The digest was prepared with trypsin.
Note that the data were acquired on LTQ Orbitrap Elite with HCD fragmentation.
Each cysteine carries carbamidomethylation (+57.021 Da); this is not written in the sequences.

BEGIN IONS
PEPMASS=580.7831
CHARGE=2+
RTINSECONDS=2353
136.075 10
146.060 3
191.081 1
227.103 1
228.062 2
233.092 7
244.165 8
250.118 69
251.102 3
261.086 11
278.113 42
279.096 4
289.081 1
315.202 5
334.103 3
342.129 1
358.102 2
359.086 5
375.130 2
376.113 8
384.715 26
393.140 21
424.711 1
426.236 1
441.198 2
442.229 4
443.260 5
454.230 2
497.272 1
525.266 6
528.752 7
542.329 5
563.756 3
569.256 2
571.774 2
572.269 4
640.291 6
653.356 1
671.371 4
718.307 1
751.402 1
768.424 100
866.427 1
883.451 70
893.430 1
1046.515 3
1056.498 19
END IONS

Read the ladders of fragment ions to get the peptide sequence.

Neutral precursor mass: 1159.552 Da, from m/z 580.7831 at charge 2+.

Starting from water plus a proton (19.018), the y series reads from the C-terminus:
y2 244.165: +225.147 = possibly K + P (order not shown)
y3 315.202: +71.037 = A
y4 443.260: +128.058 = Q
y5 542.329: +99.069 = V
y6 671.371: +129.042 = E
y7 768.424: +97.053 = P
y8 883.451: +115.027 = D
y9 1046.515: +163.064 = Y
Gap between the last y ion and the whole peptide (MH+): 114.04 = N

Here is the b series, read from the N-terminus and starting from a proton (1.007):
b2 278.113: +277.106 = possibly N + Y (order not shown)
b3 393.140: +115.027 = D
b ion 718.307: +325.167 = an unread stretch

What the steps support is NYDPEVQA{225.147}; they leave the rest open.

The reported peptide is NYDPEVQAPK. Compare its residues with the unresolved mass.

- PK: calculated 225.148, observed 225.147
Whole peptide: calculated 1159.551 Da, measured 1159.552.

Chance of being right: 0.99
Peak annotations: imm. Y (136.075); internal PE (227.103); y2 (244.165); a2 (250.118); internal YD-CO (251.102); b2-NH3 (261.086); b2 (278.113); internal YD (279.096); y3 (315.202); internal DPE (342.129); b3-H2O (375.130); b3-NH3 (376.113); y7++ (384.715); b3 (393.140); y4-NH3 (426.236); internal DPEV (441.198); y8++ (442.229); y4 (443.260); internal PEVQ (454.230); internal PEVQA (525.266); y5 (542.329); precursor-H2O++ (571.774); precursor-NH3++ (572.269); y6-H2O (653.356); y6 (671.371); b6 (718.307); y7-NH3 (751.402); y7 (768.424); y8-NH3 (866.427); y8 (883.451); y9 (1046.515)